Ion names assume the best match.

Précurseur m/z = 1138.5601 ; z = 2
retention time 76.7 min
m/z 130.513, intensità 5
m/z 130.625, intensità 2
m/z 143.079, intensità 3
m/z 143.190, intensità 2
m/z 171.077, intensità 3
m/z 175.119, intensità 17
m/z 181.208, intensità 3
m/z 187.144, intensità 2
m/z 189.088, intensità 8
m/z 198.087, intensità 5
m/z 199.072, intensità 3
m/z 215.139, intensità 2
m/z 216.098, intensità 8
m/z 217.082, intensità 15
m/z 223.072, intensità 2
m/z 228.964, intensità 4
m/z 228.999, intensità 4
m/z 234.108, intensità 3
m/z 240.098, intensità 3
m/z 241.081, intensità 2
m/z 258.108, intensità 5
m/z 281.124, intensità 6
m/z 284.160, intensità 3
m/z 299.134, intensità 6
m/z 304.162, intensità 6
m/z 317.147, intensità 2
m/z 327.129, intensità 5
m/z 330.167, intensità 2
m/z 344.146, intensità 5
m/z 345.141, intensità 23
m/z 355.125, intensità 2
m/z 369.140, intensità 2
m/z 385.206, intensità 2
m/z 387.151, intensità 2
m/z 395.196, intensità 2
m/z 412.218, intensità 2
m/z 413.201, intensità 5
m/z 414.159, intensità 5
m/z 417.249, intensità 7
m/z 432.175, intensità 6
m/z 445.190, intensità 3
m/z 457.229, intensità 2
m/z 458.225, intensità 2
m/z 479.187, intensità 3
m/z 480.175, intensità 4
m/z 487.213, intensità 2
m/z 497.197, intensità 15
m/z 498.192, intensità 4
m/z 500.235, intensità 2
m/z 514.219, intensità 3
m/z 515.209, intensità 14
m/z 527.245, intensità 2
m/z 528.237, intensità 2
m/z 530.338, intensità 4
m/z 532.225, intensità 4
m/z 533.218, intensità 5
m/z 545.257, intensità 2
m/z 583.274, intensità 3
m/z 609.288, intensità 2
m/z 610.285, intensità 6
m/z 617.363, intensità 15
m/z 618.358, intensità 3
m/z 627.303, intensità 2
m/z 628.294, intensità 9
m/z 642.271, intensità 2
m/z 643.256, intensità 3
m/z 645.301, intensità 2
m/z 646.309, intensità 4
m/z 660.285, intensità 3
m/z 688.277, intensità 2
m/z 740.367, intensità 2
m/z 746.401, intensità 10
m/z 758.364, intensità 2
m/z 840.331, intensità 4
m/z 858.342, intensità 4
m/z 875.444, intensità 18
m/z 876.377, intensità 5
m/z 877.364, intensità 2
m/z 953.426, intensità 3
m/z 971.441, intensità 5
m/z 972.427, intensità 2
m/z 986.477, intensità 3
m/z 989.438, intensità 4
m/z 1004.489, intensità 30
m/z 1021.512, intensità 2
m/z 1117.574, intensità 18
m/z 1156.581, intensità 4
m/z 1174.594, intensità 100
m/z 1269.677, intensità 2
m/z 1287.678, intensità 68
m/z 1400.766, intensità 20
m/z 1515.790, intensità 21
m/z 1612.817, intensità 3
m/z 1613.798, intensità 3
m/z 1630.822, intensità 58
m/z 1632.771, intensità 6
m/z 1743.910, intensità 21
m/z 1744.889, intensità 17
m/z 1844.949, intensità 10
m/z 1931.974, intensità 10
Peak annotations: 175.119 y(1) | 187.144 internal TI-28 | 189.088 a(2) | 198.087 internal QS-18 | 199.072 b(2)-18 | 215.139 internal TI | 216.098 internal QS | 217.082 b(2) | 240.098 internal EQ-18 | 258.108 internal EQ | 304.162 y(2) | 317.147 a(3) | 327.129 b(3)-18 | 330.167 internal TID | 344.146 internal IDD | 345.141 b(3) | 414.159 b(4)-18 | 417.249 y(3) | 432.175 b(4) | 445.190 internal TIDD | 457.229 internal IDDI | 515.209 b(5)-18 | 533.218 b(5) | 617.363 y(5) | 628.294 b(6)-18 | 646.309 b(6) | 746.401 y(6) | 858.342 b(8)-18 | 875.444 y(7) | 971.441 b(9)-18 | 972.427 b(9)-17 | 986.477 y(8)-18 | 989.438 b(9) | 1004.489 y(8) | 1021.512 y(18)-18^2+ | 1117.574 y(9) | 1156.581 y(10)-18 | 1174.594 y(10) | 1269.677 y(11)-18 | 1287.678 y(11) | 1400.766 y(12) | 1515.790 y(13) | 1612.817 y(14)-18 | 1613.798 y(14)-17 | 1630.822 y(14) | 1743.910 y(15) | 1844.949 y(16) | 1931.974 y(17)
Suggested sequence: SEQSTIDDILGLEEESLLER 99%
Chemical formula: C95H158N24O40
Monoisotopic mass: 2275.1067 Da
Precursor error: -0.5 ppm
Backbone bonds with an ion: 17 of 19

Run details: The digestion used trypsin. Which instrument and fragmentation? Orbitrap Exploris 480 and HCD.